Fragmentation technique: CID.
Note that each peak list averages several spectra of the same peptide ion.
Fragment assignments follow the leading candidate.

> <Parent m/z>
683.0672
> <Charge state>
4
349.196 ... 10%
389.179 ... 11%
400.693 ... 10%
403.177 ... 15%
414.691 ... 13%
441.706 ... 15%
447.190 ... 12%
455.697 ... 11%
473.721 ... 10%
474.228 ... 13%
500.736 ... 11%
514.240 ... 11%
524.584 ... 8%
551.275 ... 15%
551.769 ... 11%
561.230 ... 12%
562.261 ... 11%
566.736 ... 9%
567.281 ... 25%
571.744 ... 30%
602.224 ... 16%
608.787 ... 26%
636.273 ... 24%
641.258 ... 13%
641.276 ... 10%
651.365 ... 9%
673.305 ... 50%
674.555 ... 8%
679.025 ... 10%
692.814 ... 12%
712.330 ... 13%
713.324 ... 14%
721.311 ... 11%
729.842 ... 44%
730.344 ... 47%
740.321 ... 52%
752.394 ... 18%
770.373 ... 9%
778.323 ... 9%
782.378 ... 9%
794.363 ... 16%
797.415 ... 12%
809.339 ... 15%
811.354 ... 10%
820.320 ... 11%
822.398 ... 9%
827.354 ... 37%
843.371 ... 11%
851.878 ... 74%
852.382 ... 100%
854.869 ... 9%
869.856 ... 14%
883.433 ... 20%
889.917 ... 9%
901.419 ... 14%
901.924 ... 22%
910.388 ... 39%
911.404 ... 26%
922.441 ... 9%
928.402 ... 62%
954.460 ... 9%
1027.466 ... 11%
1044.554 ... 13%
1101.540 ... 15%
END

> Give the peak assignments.
567.281,y5
752.394,y7
883.433,y8
954.460,y9
1101.540,y10
551.275,y10++
608.787,y11++
673.305,y12++
729.842,y13++
794.363,y14++
851.878,y15++
901.419,y16++
852.382,y24+++
641.258,b7
740.321,b8
827.354,b9
928.402,b10
1027.466,b11
514.240,b11++
571.744,b12++
636.273,b13++
692.814,b14++
843.371,y15-NH3++
809.339,b9-H2O
910.388,b10-H2O
455.697,b10-H2O++
712.330,a8
403.177,STVD internal
551.769,y10++ 13C
730.344,y13++ 13C
901.924,y16++ 13C
911.404,b10-H2O 13C

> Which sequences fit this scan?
{"SSSNHAGVSTVDELEDFAMGKPQSVH": "almost certain, 99%"}

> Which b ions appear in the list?
b7, b8, b9, b10, b11, b12, b13 and b14.

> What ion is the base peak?
m/z 852.382, ion y24+++, the last 24 residues (SNHAGVSTVDELEDFAMGKPQSVH), charge 3+.

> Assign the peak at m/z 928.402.
m/z 928.402 corresponds to b10, i.e. the first 10 residues (SSSNHAGVST), charge 1+.